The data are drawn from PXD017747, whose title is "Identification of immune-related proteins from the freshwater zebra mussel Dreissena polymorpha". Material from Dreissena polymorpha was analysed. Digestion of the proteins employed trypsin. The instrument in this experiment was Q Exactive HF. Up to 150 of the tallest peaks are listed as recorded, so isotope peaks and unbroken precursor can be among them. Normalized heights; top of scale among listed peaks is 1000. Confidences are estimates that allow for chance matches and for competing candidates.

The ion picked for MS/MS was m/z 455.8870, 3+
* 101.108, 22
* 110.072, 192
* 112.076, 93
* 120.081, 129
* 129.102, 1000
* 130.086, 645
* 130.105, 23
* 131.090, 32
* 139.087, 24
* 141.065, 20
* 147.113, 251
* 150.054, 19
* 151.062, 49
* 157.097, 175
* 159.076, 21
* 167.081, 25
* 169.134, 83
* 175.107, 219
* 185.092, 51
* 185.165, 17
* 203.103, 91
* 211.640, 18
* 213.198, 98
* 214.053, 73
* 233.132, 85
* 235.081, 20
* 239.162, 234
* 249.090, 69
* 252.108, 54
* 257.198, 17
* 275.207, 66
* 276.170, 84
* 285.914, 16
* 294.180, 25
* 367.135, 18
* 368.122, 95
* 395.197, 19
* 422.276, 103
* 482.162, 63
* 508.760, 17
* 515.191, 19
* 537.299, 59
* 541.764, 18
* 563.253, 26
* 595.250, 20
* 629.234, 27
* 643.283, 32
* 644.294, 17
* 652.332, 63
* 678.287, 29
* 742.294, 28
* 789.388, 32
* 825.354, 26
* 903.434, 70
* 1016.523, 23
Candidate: TTM[Oxidation]INHDDFKK
Confidence: 99%
Other contenders: none in contention
PTMs: oxidation on M3
Elemental formula: C58H92N16O20S
Cleavages seen: 9 of 10
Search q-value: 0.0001
Precursor neutral mass: 1364.639 Da
Order not fixed by the main ion series: none
Peaks accounted for: 147.113 y1 | 275.207 y2 | 422.276 y3 | 211.640 y3²⁺ | 537.299 y4 | 652.332 y5 | 789.388 y6 | 395.197 y6²⁺ | 903.434 y7 | 1016.523 y8 | 508.760 y8²⁺ | 203.103 b2 | 129.102 y1-H2O | 130.086 y1-NH3 | 257.198 y2-H2O | 185.092 b2-H2O | 175.107 a2 | 249.090 int(TM[Oxidation]) | 252.108 int(NH) | 276.170 int(FK) | 367.135 int(NHD) | 368.122 int(HDD) | 482.162 int(NHDD) | 515.191 int(HDDF) | 101.108 immonium K | 110.072 immonium H | 120.081 immonium F | 130.105 y1-H2O 13C | 131.090 y1-NH3 13C